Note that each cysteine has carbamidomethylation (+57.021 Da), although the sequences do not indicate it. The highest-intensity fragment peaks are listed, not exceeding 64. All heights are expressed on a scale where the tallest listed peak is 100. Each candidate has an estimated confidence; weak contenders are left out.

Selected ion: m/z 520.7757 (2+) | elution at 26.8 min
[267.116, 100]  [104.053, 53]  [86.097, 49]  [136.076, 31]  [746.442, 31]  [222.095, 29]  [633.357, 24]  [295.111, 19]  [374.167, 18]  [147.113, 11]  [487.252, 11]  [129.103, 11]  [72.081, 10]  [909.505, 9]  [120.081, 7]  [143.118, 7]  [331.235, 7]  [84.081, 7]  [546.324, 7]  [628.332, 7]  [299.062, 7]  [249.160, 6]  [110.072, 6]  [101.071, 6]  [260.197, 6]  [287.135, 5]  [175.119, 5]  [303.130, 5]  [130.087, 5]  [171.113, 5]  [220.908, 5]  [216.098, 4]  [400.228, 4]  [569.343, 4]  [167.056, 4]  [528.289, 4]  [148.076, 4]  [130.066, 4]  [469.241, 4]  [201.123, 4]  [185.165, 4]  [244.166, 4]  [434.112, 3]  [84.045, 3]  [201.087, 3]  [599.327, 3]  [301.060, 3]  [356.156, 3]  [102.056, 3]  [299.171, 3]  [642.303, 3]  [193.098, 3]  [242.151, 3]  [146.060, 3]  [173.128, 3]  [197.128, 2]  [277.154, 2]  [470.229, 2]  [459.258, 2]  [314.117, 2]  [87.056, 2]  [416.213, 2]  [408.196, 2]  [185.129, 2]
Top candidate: MYLSSQAIK
Confidence in the match: confident, 99%
Modifications: none; Formula: C46H77N11O14S; Mass error: -0.4 ppm; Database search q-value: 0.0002
Labelled peaks: 84.045 -> imm(Q-17), 84.081 -> imm(K-17), 86.097 -> imm(L/I), 101.071 -> imm(Q), 104.053 -> imm(M), 129.103 -> y1-18, 130.087 -> y1-17, 136.076 -> imm(Y), 147.113 -> y1, 173.128 -> int LS-28, 185.129 -> int AI, 201.123 -> int LS, 216.098 -> int SQ, 249.160 -> int YL-28, 260.197 -> y2, 267.116 -> a2, 277.154 -> int YL, 287.135 -> int SQA, 295.111 -> b2, 303.130 -> int SSQ, 331.235 -> y3, 374.167 -> int SSQA, 408.196 -> b3, 416.213 -> int LSSQ, 546.324 -> y5, 633.357 -> y6, 746.442 -> y7, 909.505 -> y8

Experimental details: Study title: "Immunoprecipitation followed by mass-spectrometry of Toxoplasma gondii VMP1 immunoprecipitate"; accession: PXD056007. Taxonomy: Toxoplasma gondii RH. The sample: strain: RH TIR1; material: tachyzoites grown in human foreskin fibroblasts; genotype: VMP1 auxin-inducible degron, HA-tagged; treatment: no auxin (IAA); time: 48 h post-infection; extract: anti-HA immunoprecipitate. The digestion used trypsin. Peptides were fragmented with HCD and the spectra were recorded on Q Exactive HF.